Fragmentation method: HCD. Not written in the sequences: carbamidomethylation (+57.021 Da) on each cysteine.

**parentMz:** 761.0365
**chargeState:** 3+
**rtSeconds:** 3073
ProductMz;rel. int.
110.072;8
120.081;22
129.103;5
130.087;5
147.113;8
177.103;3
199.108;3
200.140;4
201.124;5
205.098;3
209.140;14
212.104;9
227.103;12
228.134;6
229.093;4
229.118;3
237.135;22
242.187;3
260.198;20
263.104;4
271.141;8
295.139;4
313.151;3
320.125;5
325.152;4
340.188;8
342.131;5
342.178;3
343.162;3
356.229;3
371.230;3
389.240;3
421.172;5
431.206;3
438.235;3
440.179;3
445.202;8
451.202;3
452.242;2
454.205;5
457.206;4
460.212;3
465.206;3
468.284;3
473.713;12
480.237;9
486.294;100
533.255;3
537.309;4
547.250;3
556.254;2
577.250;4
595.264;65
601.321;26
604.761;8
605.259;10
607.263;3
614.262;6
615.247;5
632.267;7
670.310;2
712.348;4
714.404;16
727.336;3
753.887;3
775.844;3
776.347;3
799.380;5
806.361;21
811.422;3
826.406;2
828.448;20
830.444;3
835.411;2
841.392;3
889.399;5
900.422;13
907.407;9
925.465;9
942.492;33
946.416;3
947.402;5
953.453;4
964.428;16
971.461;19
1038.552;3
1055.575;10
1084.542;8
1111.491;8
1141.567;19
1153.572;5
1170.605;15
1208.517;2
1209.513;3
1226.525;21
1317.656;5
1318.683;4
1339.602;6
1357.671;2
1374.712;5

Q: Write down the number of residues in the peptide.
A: 20 residues.

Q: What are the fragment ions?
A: y1+ +K (147.113) | y2+ +L (260.198) | y3+ +E (389.240) | y4+ +P (486.294) | y5+ +D (601.321) | y6+ +L (714.404) | y7+ +N (828.448) | y8+ +N (942.492) | y9+ +L (1055.575) | y10+ +D (1170.605) | b2+ +HV (237.135) | b4+ +GW (480.237) | b5+ +D (595.264) | b7+ +PN (806.361) | b8+ +T (907.407) | b8++ (454.205) | b9+ +G (964.428) | b10+ +F (1111.491) | b10++ (556.254) | b11+ +D (1226.525) | b12+ +L (1339.602) | b12++ (670.310) | b13++ +N (727.336) | y1-H2O+ (129.103) | y1-NH3+ (130.087) | y2-H2O+ (242.187) | y3-H2O+ (371.230) | y4-H2O+ (468.284) | y7-NH3+ (811.422) | y8-NH3+ (925.465) | y9-NH3+ (1038.552) | y10-NH3+ (1153.572) | y12-NH3+ (1357.671) | y15-NH3++ (835.411) | b5-H2O+ (577.250) | b8-H2O+ (889.399) | b8-H2O++ (445.202) | b9-H2O+ (946.416) | b9-NH3+ (947.402) | b9-H2O++ (473.713) | b10-H2O++ (547.250) | b11-H2O+ (1208.517) | b11-H2O++ (604.761) | b11-NH3++ (605.259) | b14-NH3++ (775.844) | a2+ (209.140) | a4+ (452.242) | int. GF-CO (177.103) | int. PE-CO (199.108) | int. LN-CO (200.140) | int. DL-CO (201.124) | int. GF (205.098) | int. PN (212.104) | int. PE (227.103) | int. LN (228.134) | int. NN (229.093) | int. DL (229.118) | int. FD (263.104) | int. PNT-H2O (295.139) | int. PNT (313.151) | int. GFD (320.125) | int. PEL (340.188) | int. DPE (342.131) | int. LNN (342.178) | int. DLN (343.162) | int. TGFD (421.172) | int. DLNN (457.206) | int. PNTGFD (632.267) | imm. H (110.072) | imm. F (120.081) | b14-NH3++ 13C (776.347) | b11-H2O+ 13C (1209.513)

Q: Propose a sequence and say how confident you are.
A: HVGWDPNTGFDLNNLDPELK
Match confidence: 99%

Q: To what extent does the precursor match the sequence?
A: Calculated m/z: 761.0343; error: +2.9 ppm.

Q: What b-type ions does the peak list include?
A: b2, b4, b5, b7, b8, b9, b10, b11, b12 and b13.

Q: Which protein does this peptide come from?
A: Actin nucleation-promoting factor WASL (WASL, O00401), residues 214 to 233.

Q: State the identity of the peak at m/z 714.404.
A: m/z 714.404: y6+, the last 6 residues (LDPELK), charge 1+.